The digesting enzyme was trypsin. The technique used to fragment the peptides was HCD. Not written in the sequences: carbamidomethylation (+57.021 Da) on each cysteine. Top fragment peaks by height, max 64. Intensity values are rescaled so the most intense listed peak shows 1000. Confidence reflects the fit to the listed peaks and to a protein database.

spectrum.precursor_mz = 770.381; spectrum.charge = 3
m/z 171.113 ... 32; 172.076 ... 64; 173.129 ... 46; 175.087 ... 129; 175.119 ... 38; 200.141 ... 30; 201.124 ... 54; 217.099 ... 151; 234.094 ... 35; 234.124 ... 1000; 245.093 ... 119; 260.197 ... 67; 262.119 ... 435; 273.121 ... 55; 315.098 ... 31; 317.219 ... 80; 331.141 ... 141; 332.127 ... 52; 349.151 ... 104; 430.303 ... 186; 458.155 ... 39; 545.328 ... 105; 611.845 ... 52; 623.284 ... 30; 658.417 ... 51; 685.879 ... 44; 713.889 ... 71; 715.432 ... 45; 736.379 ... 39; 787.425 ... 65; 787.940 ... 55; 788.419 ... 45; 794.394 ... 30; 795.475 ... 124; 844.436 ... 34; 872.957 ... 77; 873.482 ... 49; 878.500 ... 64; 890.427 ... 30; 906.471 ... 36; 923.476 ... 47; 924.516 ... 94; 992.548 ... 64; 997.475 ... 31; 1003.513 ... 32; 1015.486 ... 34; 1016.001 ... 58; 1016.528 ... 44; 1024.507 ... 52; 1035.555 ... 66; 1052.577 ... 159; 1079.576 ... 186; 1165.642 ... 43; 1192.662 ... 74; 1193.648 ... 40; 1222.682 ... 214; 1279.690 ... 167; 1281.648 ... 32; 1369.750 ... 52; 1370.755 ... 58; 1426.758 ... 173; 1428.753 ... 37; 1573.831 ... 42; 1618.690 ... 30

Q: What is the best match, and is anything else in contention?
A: NFSDTGNFGFGIQEHIDLGIK (99%)

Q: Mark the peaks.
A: 234.124 a2; 262.119 b2; 1222.682 y11; 430.303 y4; 1426.758 y13; 1052.577 y9; 331.141 b3-H2O; 795.475 y7; 245.093 b2-NH3; 545.328 y5; 349.151 b3; 924.516 y8; 317.219 y3; 872.957 y16++; 713.889 y13++; 260.197 y2; 1035.555 y9-NH3; 787.425 y14++; 1016.001 y19-NH3++; 1370.755 y12 iso1; 273.121 int. TGN; 611.845 y11++; 1369.750 y12; 332.127 b3-NH3; 1024.507 y19++; 658.417 y6; 923.476 y17++; 1573.831 y14; 844.436 y15++; 171.113 int. GI

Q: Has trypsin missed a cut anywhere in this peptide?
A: Zero missed sites.

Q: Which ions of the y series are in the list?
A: y2, y3, y4, y5, y6, y7, y8, y9, y11, y12, y13, y14, y15, y16, y17 and y19.

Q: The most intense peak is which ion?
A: m/z 234.124 is labelled a2, which refers to the first 2 residues (NF), charge 1+, minus CO.